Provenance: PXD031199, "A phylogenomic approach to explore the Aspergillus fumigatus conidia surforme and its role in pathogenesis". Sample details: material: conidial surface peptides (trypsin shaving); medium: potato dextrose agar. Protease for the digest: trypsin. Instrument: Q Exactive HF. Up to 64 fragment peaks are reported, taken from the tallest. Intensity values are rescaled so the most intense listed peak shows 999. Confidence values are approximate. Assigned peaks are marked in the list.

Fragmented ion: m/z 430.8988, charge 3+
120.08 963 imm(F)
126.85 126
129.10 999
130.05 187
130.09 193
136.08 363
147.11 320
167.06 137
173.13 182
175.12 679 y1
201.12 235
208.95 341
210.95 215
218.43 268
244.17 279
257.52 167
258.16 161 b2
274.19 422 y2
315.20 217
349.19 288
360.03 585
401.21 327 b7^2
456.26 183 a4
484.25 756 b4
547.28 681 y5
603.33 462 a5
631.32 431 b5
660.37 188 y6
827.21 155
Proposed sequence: RTPEFIGSEVR - confident, 99%
PTMs: none; Formula: C56H91N17O18; Precursor mass error: +1.4 ppm; Explained intensity: 50%; Precursor neutral mass: 1289.675 Da; Order taken from the database: R1-T2, P3-E4, S8-E9